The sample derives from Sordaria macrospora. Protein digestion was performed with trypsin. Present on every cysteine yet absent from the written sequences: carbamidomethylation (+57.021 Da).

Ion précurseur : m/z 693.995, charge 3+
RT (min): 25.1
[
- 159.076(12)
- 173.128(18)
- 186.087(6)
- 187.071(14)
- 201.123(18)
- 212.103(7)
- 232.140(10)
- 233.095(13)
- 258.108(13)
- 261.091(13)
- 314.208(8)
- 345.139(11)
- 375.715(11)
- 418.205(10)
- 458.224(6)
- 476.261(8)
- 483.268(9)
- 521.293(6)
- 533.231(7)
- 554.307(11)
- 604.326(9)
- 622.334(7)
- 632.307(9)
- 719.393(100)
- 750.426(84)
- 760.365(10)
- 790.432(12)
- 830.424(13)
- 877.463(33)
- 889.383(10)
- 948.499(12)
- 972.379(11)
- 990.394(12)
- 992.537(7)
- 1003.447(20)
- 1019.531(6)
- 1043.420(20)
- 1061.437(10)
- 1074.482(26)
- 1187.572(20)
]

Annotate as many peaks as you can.
521.293: y5, 719.393: y7 +PT, 790.432: y8 +A, 877.463: y9 +S, 948.499: y10 +A, 1019.531: y11 +A, 159.076: b2 +SA, 345.139: b4 +GE, 458.224: b5 +I, 990.394: b10, 1061.437: b11 +A, 201.123: y2-17, 604.326: y6-18, 1043.420: b11-18, 187.071: internal-GE, 258.108: internal-AGE

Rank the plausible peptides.
SAGEISNDDTAAASAPTTTTAK
How sure: 99%

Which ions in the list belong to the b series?
b2, b4, b5, b10 and b11.

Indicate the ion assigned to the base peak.
The peak at m/z 719.393 is the ion y7, which here means the last 7 residues (PTTTTAK), charge 1+.

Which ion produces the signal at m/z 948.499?
The peak at m/z 948.499 comes from y10, that is, the last 10 residues (ASAPTTTTAK), charge 1+.